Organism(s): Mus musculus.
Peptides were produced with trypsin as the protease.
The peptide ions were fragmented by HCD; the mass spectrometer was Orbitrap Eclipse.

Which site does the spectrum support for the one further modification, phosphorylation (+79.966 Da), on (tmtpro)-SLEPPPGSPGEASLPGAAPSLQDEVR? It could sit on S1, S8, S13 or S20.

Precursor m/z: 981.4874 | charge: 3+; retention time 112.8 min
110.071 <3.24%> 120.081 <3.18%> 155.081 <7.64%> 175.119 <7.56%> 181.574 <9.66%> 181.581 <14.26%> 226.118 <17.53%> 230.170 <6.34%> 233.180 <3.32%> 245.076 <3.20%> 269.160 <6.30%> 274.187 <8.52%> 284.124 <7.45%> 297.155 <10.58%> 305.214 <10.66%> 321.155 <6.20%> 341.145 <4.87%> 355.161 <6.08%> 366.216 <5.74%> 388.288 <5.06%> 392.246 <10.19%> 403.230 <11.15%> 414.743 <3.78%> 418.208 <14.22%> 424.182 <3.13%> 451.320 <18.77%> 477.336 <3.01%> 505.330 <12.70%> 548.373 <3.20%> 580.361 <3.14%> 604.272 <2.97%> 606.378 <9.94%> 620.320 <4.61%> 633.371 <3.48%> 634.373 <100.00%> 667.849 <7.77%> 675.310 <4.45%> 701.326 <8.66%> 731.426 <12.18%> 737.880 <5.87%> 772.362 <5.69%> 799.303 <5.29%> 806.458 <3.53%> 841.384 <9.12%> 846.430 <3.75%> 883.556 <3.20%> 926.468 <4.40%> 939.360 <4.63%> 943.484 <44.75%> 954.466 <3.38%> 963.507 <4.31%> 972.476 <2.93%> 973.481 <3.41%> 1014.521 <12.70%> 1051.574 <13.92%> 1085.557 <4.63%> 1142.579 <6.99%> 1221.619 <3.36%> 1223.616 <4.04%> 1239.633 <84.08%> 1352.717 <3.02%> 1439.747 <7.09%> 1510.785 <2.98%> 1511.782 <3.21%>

Localized to S8: (tmtpro)-SLEPPPGS(ph)PGEASLPGAAPSLQDEVR. Ion evidence (y14+ at 1439.747 and y15+ at 1510.785) fits S8, not S13. Judged by b2+ at 505.330, b3+ at 634.373 and b4+ at 731.426, the fit is to S8 and not to S1. Evidence: y8+ at 943.484, y9+ at 1014.521 and y12+ at 1239.633. Fits S8. Does not fit S20.

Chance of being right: 0.99
Explained peaks: 155.08 [PG internal], 175.12 [y1+], 226.12 [PGA internal], 245.08 [DE internal], 274.19 [y2+], 284.12 [PGE internal], 297.16 [PGAA internal], 305.21 [whole tag], 355.16 [PGEA internal], 392.25 [b1+], 403.23 [y3+], 477.34 [a2+], 505.33 [b2+], 606.38 [a3+], 620.32 [y12++], 634.37 [b3+], 731.43 [b4+], 846.43 [y7+], 943.48 [y8+], 1014.52 [y9+], 1051.57 [b8-H3PO4+], 1085.56 [y10+], 1142.58 [y11+], 1221.62 [y12-H2O+], 1239.63 [y12+], 1352.72 [y13+], 1439.75 [y14+], 1510.79 [y15+], 1511.78 [y15+ M+1]